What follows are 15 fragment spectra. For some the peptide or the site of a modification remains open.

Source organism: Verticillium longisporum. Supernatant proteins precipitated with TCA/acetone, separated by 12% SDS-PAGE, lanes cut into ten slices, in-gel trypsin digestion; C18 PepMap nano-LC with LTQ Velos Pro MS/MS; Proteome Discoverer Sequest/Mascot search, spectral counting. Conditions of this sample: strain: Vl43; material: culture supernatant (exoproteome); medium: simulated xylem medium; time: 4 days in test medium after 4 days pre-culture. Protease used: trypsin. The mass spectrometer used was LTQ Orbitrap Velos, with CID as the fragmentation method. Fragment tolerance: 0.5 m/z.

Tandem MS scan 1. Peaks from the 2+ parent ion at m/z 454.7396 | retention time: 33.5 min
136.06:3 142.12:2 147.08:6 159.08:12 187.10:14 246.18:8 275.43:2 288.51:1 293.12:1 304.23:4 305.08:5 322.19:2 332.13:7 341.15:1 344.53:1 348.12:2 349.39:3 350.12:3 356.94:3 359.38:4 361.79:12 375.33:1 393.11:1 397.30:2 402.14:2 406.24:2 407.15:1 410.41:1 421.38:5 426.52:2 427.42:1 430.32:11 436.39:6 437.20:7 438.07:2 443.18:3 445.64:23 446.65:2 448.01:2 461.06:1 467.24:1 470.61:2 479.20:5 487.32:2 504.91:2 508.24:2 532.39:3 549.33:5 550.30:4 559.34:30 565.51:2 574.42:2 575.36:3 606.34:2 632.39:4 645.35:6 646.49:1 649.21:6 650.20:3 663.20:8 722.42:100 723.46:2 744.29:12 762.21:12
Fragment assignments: y1 = 147.08, y2 = 246.18, y3 = 359.38, y4 = 430.32, y5 = 559.34, y6 = 722.42, y6(2+) = 361.79, y7(2+) = 397.30, b2 = 187.10, b3 = 350.12, b4 = 479.20, b6 = 663.20, b3-18 = 332.13, b6-18 = 645.35, b7-18 = 744.29, a2 = 159.08, precursor-18(2+) = 445.64, imm. Y = 136.06, b6-18+i = 646.49, y6+i = 723.46
Potential peptides:
1. N[+0.9840]AYEALVK, 99%
Modified residues: deamidation on N1 | Molecular formula: C41H65N9O14

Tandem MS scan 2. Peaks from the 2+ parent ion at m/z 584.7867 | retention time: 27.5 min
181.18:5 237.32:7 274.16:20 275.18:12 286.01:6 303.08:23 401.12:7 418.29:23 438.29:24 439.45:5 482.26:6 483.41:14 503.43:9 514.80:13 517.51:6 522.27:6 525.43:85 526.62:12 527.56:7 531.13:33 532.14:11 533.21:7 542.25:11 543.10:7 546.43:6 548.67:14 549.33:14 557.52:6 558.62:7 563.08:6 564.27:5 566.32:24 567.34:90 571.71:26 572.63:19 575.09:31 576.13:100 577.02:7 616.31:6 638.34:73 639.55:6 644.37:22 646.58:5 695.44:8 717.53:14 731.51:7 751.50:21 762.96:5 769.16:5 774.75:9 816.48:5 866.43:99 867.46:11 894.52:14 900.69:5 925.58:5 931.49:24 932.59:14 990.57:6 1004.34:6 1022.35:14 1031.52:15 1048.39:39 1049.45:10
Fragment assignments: y3 = 438.29, y4 = 525.43, y5 = 638.34, y6 = 751.50, y7 = 866.43, b2 = 303.08, b3 = 418.29, b4 = 531.13, b5 = 644.37, b6 = 731.51, b7 = 894.52, b8 = 1022.35, b2-17 = 286.01, b3-17 = 401.12, b8-18 = 1004.34, a5 = 616.31, precursor-18(2+) = 576.13, y3+i = 439.45, y4+i = 526.62, b4+i = 532.14, y7+i = 867.46
Potential peptides:
1. C[+71.0371]QDILSYQK, 65%

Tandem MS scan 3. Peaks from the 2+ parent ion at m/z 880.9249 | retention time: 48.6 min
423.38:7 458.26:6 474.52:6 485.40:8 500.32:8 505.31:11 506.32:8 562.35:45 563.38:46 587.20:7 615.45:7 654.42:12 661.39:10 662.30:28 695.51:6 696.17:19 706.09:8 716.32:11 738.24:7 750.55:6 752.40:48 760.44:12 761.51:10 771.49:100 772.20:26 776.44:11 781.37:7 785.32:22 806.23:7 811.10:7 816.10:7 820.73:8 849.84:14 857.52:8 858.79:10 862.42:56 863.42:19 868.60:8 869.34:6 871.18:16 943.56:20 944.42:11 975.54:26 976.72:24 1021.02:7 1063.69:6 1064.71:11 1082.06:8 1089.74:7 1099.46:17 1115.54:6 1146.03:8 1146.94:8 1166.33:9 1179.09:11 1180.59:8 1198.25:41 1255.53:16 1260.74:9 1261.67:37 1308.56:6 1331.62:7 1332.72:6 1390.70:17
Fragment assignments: y5 = 563.38, y6 = 662.30, y12 = 1261.67, y13 = 1390.70, y13(2+) = 696.17, y14(2+) = 752.40, b4 = 500.32, b5 = 615.45, b7 = 785.32, b10 = 1099.46, b12 = 1255.53, y8-18 = 857.52, b6-18 = 654.42, b8-18 = 868.60, b8-17 = 869.34, b11-18 = 1180.59, a5 = 587.20
Potential peptides:
1. AWIEN[+0.9840]GITNVVGDN[+0.9840]TR, 98%
Modified residues: deamidation on N5 and deamidation on N14 | Molecular formula: C75H117N21O28

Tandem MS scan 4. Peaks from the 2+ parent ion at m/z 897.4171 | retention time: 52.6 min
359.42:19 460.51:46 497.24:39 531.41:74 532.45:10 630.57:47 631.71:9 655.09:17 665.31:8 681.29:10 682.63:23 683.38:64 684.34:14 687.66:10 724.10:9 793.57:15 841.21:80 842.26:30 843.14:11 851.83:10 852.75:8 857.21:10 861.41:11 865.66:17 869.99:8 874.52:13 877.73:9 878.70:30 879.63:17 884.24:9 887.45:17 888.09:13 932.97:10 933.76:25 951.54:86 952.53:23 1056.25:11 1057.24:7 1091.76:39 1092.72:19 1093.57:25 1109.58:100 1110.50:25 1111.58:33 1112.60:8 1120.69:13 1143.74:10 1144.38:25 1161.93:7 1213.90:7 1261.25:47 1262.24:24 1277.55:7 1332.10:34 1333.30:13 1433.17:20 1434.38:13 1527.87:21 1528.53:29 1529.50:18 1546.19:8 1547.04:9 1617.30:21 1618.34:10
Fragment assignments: y3 = 359.42, y4 = 460.51, y5 = 531.41, y6 = 630.57, y7 = 793.57, y9 = 951.54, y10 = 1111.58, y15(2+) = 841.21, b5 = 497.24, b6 = 683.38, b6-18 = 665.31, y5+i = 532.45, y6+i = 631.71, b6+i = 684.34, y9+i = 952.53, y10+i = 1112.60
Potential peptides:
1. LNGN[-17.0265]DWC[+57.0215]GTYVATIAR, 35%
2. LN[-17.0265]GNDWC[+57.0215]GTYVATIAR, 35%

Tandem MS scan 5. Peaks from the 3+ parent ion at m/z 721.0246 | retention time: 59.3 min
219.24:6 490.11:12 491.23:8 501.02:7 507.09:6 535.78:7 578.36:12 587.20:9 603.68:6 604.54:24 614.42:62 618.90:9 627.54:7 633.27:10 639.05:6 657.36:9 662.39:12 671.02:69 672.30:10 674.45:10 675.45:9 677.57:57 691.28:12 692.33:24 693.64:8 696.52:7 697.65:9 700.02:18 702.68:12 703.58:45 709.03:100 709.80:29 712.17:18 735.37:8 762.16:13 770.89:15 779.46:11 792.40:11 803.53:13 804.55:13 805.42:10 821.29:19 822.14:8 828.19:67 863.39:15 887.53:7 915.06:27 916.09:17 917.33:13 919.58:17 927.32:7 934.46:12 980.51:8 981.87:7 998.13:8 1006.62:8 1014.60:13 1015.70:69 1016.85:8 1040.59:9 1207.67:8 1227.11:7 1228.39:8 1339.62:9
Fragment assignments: y2 = 219.24, y4 = 507.09, y5 = 578.36, y6 = 692.33, y7 = 821.29, y8 = 934.46, b5 = 604.54, b8 = 887.53, b9(2+) = 501.02, b11(2+) = 614.42, b12(2+) = 671.02, b13(2+) = 735.37, b14(2+) = 792.40, b15(2+) = 828.19, b16(2+) = 915.06, b18(2+) = 1015.70, b18-18(2+) = 1006.62, y7+i = 822.14
Potential peptides:
1. ITQNFPGEINLIENAC[+71.0371]NSL, 40%

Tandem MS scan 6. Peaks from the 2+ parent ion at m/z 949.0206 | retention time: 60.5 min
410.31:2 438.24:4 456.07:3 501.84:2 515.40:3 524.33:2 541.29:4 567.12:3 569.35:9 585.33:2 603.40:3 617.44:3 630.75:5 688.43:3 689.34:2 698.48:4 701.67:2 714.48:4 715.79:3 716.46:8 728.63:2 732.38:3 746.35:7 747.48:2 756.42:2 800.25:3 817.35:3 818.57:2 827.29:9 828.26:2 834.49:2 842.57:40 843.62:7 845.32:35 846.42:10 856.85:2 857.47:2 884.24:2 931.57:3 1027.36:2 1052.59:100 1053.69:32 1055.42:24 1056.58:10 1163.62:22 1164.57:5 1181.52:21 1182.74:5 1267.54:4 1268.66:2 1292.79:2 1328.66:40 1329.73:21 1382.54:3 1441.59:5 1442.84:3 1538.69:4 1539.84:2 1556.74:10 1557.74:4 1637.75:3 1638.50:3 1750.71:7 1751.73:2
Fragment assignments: y5 = 515.40, y8 = 842.57, y10 = 1052.59, y11 = 1181.52, y12 = 1328.66, y13 = 1441.59, y14 = 1556.74, y16(2+) = 856.85, b5 = 456.07, b6 = 569.35, b7 = 716.46, b8 = 845.32, b10 = 1055.42, b12 = 1267.54, b13 = 1382.54, b17 = 1750.71, y11-18 = 1163.62, b5-18 = 438.24, b7-18 = 698.48, b8-18 = 827.29, a6 = 541.29, a7 = 688.43, a8 = 817.35, b8-18+i = 828.26, y8+i = 843.62, b8+i = 846.42, y10+i = 1053.69, b10+i = 1056.58, b12+i = 1268.66, y12+i = 1329.73, y14+i = 1557.74, b17+i = 1751.73
Potential peptides:
1. ALGVDIFEPIPDDGVVLK, 99%
Modified residues: none | Molecular formula: C88H141N19O27

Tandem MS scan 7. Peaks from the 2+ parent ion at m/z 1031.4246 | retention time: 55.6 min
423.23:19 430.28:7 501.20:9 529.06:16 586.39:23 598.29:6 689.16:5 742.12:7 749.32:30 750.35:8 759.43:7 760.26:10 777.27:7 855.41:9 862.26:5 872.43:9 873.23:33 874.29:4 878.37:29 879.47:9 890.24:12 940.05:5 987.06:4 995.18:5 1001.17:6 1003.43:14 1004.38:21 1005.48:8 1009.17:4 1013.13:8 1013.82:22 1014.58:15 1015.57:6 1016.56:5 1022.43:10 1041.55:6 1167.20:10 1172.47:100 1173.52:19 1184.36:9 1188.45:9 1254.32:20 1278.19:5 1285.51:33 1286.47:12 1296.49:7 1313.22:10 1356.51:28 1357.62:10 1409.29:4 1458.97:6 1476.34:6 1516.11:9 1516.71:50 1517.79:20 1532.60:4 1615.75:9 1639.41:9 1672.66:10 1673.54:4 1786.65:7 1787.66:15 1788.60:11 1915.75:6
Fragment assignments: y3 = 423.23, y4 = 586.39, y5 = 749.32, y6 = 878.37, y7 = 1041.55, y8 = 1172.47, y9 = 1285.51, y10 = 1356.51, y11 = 1516.71, y12 = 1615.75, y13 = 1672.66, y14 = 1787.66, b7 = 777.27, b8 = 890.24, b10 = 1184.36, b11 = 1313.22, b12 = 1476.34, b13 = 1639.41, b14 = 1786.65, b15 = 1915.75, b4-17 = 430.28, b5-17 = 529.06, b6-17 = 689.16, b7-17 = 760.26, b8-18 = 872.43, b8-17 = 873.23, b9-18 = 1003.43, b9-17 = 1004.38, b11-17 = 1296.49, a8 = 862.26, precursor-18(2+) = 1022.43, y5+i = 750.35, b8-17+i = 874.29, y6+i = 879.47, b9-17+i = 1005.48, y8+i = 1173.52, y9+i = 1286.47, y10+i = 1357.62, y11+i = 1517.79, y13+i = 1673.54, y14+i = 1788.60
Potential peptides:
1. C[+57.0215]NN[+0.9840]GVC[+57.0215]AIMYEYYFEK, 90%
2. C[+57.0215]N[+0.9840]NGVC[+57.0215]AIMYEYYFEK, 5%
Modified residues: carbamidomethylation on C1, deamidation on N3 and carbamidomethylation on C6 | Molecular formula: C91H128N20O29S3

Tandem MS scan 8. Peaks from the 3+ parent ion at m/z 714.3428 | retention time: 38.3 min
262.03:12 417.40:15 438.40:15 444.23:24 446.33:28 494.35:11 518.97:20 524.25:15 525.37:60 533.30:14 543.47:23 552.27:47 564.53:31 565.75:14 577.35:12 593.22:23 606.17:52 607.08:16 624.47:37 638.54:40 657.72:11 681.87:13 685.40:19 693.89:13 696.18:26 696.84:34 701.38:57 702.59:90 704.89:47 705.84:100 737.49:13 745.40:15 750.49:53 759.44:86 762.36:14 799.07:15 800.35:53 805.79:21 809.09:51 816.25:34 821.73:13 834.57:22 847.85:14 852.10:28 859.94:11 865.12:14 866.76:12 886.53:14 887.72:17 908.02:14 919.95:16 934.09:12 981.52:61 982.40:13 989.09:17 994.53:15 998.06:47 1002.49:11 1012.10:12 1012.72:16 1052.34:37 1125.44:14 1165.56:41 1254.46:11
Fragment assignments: y3 = 438.40, y4 = 525.37, y5 = 624.47, y6 = 737.49, y8 = 994.53, y11(2+) = 685.40, y13(2+) = 762.36, y14(2+) = 805.79, b8 = 886.53, b9(2+) = 494.35, b11(2+) = 638.54, b12(2+) = 702.59, b13(2+) = 759.44, b14(2+) = 809.09, b16(2+) = 934.09, b12-18(2+) = 693.89, b13-18(2+) = 750.49
Potential peptides:
1. FHFVSPGNTC[+57.0215]Q[+0.9840]QIVSYQK, 50%
2. FHFVSPGNTC[+57.0215]QQ[+0.9840]IVSYQK, 25%
3. FHFVSPGN[+0.9840]TC[+57.0215]QQIVSYQK, 20%

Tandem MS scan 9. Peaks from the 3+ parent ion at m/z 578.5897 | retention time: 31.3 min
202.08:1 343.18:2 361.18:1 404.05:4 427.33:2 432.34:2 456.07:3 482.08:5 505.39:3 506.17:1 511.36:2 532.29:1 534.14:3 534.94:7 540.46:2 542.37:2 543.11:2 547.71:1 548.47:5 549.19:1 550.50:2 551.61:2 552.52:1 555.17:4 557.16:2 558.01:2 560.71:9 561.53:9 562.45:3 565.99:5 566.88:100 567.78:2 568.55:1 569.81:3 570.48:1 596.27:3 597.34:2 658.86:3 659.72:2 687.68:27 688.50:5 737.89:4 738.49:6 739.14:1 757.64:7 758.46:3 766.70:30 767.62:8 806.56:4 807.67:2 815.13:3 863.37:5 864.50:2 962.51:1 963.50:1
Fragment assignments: y4 = 596.27, y6 = 806.56, y7 = 863.37, y11(2+) = 658.86, y12(2+) = 687.68, y13(2+) = 737.89, y14(2+) = 766.70, b12-18(2+) = 560.71, y6+i = 807.67, y7+i = 864.50
Potential peptides:
1. N[+0.9840]SGTGC[+57.0215]GHVGPINC[+57.0215]FR, 70%

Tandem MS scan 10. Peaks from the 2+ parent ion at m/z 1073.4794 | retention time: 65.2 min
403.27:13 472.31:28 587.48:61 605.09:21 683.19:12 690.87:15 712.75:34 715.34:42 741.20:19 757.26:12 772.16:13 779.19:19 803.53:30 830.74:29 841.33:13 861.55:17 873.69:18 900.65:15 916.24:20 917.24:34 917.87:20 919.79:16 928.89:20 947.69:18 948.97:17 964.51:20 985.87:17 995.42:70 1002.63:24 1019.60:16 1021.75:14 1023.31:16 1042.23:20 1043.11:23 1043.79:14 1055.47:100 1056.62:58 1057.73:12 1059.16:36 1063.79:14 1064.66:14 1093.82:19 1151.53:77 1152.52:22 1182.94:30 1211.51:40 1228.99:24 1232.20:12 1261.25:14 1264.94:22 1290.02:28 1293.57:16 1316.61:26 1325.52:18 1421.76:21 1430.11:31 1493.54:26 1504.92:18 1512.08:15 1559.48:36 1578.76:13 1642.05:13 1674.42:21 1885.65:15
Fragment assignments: y4 = 472.31, y5 = 587.48, y6 = 715.34, y8 = 917.24, y10 = 1151.53, y16(2+) = 1002.63, b4 = 605.09, b7 = 995.42, b10 = 1316.61, b12 = 1559.48, b9-18 = 1211.51, y10+i = 1152.52
Potential peptides:
1. [+27.9949]-NWEFLNYSFSDQDPISR, 90%
Modified residues: formylation on the N-terminus | Molecular formula: C97H132N24O32

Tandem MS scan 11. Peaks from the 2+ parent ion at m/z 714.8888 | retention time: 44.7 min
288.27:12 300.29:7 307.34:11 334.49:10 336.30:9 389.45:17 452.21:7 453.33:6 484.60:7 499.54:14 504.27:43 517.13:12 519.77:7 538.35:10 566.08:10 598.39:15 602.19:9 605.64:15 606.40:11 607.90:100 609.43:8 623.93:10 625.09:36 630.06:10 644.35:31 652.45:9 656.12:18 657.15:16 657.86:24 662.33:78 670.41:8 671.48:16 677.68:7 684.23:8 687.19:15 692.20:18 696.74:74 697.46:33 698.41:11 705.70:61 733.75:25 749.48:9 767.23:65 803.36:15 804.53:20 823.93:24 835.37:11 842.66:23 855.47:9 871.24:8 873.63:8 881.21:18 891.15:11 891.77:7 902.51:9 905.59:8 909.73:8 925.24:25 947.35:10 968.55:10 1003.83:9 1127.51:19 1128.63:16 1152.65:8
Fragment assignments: y2 = 288.27, y3 = 389.45, y4 = 504.27, y6 = 662.33, y8 = 804.53, y12(2+) = 607.90, b5 = 538.35, b6 = 625.09, b8 = 767.23, y6-18 = 644.35, y9-18 = 873.63, b8-18 = 749.48, precursor-18(2+) = 705.70
Potential peptides:
1. DVPILSAAGTN[+0.9840]TIR, 98%
Modified residues: deamidation on N11 | Molecular formula: C61H105N17O22

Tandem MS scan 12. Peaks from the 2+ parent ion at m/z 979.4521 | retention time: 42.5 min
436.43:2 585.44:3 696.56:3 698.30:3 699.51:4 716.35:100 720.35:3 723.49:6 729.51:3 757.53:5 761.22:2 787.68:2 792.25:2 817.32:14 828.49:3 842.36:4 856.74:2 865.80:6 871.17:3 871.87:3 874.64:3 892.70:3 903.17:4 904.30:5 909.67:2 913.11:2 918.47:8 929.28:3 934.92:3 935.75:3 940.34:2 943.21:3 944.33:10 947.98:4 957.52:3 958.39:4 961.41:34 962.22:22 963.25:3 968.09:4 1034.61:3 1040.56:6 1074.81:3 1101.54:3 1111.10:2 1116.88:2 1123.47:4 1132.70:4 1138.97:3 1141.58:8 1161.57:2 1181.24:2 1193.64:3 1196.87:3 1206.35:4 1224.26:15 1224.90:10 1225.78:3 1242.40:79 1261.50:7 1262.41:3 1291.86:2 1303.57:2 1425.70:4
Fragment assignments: y6 = 716.35, y7 = 817.32, y8 = 918.47, y13 = 1425.70, b10 = 1040.56, b11 = 1141.58, y6-18 = 698.30, y10-17 = 1101.54
Potential peptides:
1. SAVFQYSGSLTTPPC[+57.0215]TQN, 90%
Modified residues: carbamidomethylation on C15 | Molecular formula: C84H128N22O30S

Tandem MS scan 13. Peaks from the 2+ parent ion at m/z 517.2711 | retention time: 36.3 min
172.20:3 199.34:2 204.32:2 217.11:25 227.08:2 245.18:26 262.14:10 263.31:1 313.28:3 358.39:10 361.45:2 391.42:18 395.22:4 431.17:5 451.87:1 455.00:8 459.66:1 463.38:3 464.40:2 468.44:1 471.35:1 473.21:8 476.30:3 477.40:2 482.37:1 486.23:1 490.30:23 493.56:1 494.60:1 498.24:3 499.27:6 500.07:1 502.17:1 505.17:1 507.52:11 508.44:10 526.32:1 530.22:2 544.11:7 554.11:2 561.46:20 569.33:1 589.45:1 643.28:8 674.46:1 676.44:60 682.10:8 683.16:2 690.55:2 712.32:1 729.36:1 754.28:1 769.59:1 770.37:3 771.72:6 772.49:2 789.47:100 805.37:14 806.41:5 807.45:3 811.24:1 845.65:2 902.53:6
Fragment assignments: y2 = 262.14, y3 = 391.42, y4 = 490.30, y5 = 561.46, y6 = 676.44, y7 = 789.47, y7(2+) = 395.22, y8 = 902.53, b2 = 245.18, b3 = 358.39, b6 = 643.28, b2-18 = 227.08, a2 = 217.11
Potential peptides:
1. MLIDAVESR, 99%
Modified residues: none | Molecular formula: C43H76N12O15S

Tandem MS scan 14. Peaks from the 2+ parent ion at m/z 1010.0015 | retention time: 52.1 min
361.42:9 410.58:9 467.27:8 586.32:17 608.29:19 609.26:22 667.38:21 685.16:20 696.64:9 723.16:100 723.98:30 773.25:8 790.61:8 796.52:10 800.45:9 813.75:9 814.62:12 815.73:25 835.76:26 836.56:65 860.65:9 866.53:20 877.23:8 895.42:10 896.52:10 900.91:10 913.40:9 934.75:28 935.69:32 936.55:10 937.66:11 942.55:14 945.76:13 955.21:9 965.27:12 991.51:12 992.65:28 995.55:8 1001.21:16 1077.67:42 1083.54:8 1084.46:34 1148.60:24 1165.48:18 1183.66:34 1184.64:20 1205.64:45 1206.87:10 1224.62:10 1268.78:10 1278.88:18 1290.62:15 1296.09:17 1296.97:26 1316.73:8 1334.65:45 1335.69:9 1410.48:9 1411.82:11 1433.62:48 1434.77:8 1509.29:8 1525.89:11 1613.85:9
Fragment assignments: y5 = 608.29, y6 = 723.16, y7 = 836.56, y8 = 935.69, y10 = 1077.67, y11 = 1148.60, y12 = 1205.64, y13 = 1334.65, y14 = 1433.62, y19(2+) = 900.91, b7 = 586.32, b8 = 685.16, b9 = 814.62, b11 = 942.55, b13 = 1084.46, b14 = 1183.66, b16 = 1411.82, b17 = 1525.89, y13-18 = 1316.73, b8-18 = 667.38, b9-18 = 796.52, b12-18 = 995.55, b14-18 = 1165.48, precursor-18(2+) = 1001.21, y6+i = 723.98, y8+i = 936.55, b14+i = 1184.64, y13+i = 1335.69, y14+i = 1434.77
Potential peptides:
1. FAGGPGVVEGAAAVIN[+0.9840]NFDGR, 65%
2. FAGGPGVVEGAAAVINN[+0.9840]FDGR, 30%

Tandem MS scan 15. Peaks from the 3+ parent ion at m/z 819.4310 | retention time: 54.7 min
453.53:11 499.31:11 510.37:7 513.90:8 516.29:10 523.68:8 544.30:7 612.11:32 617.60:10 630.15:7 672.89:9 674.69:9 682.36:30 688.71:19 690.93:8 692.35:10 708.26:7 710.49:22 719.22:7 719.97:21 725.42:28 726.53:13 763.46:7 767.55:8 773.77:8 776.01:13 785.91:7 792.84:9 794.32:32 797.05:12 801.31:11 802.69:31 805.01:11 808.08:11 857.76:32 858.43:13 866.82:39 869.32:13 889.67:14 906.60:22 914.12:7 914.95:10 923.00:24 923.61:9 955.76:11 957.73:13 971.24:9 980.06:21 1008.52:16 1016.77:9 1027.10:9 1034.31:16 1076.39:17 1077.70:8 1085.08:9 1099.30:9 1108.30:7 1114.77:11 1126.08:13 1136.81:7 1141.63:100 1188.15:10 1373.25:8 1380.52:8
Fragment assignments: y4 = 516.29, y7 = 906.60, y9 = 1076.39, y14(2+) = 794.32, y16(2+) = 866.82, y17(2+) = 923.00, y21(2+) = 1108.30, b6 = 612.11, b7 = 725.42, b9 = 869.32, b14 = 1380.52, b14(2+) = 690.93, b15(2+) = 719.22, b16(2+) = 776.01, b21(2+) = 1085.08, b22(2+) = 1141.63, y17-18(2+) = 914.12, b7-17 = 708.26, b5 or y4-17 = 499.31, y12(2+) or b15-18(2+) = 710.49, b19(2+) or y18-17(2+) = 971.24, b7+i = 726.53
Potential peptides:
1. IQEAGLISGPANTQGIW[+31.9898]ATDLLR, 85%
Modified residues: dioxidation on W17 | Molecular formula: C107H174N30O36